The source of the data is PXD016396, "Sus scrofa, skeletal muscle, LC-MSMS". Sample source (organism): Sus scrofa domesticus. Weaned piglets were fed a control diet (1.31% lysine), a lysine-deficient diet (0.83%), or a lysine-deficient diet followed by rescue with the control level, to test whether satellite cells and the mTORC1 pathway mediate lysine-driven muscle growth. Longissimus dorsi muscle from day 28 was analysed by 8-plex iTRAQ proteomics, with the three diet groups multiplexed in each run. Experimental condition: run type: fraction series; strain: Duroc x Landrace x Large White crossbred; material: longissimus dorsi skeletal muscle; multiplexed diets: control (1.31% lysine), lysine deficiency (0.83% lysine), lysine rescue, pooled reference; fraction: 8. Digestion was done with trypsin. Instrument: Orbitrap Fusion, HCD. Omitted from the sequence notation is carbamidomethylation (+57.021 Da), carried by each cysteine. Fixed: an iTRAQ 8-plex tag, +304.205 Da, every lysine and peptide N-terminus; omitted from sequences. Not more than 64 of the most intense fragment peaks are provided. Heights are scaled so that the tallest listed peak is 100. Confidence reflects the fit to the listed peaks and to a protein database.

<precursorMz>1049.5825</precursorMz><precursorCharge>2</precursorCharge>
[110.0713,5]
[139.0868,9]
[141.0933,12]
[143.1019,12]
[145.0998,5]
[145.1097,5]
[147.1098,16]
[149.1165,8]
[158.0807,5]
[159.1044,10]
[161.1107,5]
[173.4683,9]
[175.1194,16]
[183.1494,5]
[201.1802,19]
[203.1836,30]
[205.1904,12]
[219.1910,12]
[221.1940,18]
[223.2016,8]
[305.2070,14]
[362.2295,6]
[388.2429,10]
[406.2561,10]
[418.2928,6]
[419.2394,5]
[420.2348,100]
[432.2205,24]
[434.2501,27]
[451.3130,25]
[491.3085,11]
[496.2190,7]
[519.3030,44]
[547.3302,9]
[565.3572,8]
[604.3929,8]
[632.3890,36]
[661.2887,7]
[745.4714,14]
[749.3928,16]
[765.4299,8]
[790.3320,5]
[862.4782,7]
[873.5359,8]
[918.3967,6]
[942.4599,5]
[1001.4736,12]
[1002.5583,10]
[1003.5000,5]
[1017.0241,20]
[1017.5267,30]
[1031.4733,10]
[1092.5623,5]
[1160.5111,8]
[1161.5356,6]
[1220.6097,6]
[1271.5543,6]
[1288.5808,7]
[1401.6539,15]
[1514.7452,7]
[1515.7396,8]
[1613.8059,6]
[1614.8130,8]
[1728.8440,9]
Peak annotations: 451.3130 y1 | 565.3572 y3 | 765.4299 y5 | 434.2501 b1 | 547.3302 b2 | 749.3928 b4 | 862.4782 b5 | 1092.5623 b7 | 1220.6097 b8 | 491.3085 y2-NH3 | 1515.7396 b11-H2O | 406.2561 a1 | 305.2070 cleaved tag
Putative peptide: EISDLTEQIAEGGK
ID confidence: 99%
Alternatives: none
PTMs: only the fixed ones | Elemental formula: C76[13C]14H152N22[15N]2O32 | Precursor error: +4.3 ppm | Share of listed intensity explained: 19% | Cleavages seen: 9 of 13 | Order not shown by the fragments: S3-D4, T6-E7, A10-E11